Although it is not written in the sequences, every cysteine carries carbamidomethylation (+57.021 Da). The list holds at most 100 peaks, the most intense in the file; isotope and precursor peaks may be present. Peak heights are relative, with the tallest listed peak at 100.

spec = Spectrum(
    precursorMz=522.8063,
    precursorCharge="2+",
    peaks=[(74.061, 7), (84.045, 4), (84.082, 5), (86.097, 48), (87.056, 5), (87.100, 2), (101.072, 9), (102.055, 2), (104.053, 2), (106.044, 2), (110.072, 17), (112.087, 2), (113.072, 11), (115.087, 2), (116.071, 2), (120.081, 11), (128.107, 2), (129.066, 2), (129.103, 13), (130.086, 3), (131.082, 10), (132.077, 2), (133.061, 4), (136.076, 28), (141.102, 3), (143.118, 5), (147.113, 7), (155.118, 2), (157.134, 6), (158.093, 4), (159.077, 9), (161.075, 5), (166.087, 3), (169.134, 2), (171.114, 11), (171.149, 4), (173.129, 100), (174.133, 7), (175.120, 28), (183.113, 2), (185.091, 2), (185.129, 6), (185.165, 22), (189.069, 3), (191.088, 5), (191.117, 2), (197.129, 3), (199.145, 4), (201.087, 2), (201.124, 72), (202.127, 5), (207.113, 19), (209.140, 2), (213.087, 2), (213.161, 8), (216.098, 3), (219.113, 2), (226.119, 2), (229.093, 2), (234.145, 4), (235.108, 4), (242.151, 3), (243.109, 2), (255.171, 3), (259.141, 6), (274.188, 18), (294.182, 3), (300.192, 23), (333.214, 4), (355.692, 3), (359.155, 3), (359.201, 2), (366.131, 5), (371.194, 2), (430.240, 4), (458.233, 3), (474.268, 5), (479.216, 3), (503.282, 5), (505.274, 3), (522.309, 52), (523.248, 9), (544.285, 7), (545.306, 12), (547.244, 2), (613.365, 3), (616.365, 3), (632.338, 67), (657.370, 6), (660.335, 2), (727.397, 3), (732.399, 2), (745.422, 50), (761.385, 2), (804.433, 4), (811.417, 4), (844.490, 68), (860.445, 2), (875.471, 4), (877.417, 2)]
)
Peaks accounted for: 74.061 (a1), 84.045 (Imm-E-H2O), 86.097 (Imm-L/I), 87.100 (Imm-L/I M+1), 102.055 (Imm-E), 112.087 (Imm-R-NH3), 131.082 (int(SA-CO)), 158.093 (y1-NH3), 159.077 (int(SA)), 171.149 (int(VV-CO)), 173.129 (a2), 174.133 (a2 M+1), 175.120 (y1), 183.113 (b2-H2O), 185.165 (int(VI-CO)), 199.145 (int(VV)), 201.087 (int(AE)), 201.124 (b2), 202.127 (b2 M+1), 213.161 (int(VI)), 274.188 (y2), 300.192 (b3), 359.155 (int(SAAE)), 371.194 (int(AAEV)), 474.268 (y4), 545.306 (y5), 632.338 (y6), 745.422 (y7), 844.490 (y8)
Candidate: TVVISAAEVR
P(correct): 99%
Modified residues: none
Elemental formula: C45H81N13O15
Calculated mass: 1043.5975 Da
Mass error: +0.5 ppm
Bond coverage: 7 of 9
Neutral mass: 1043.598 Da
Order not shown by the fragments: T1-V2, A7-E8

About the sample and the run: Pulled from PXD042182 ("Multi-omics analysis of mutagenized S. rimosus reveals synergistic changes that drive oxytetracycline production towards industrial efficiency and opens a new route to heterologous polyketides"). The specimen is from Streptomyces rimosus subsp. rimosus. Digestion: trypsin. The instrument was Q Exactive HF. Note that fragments of known charge are reported as if singly charged.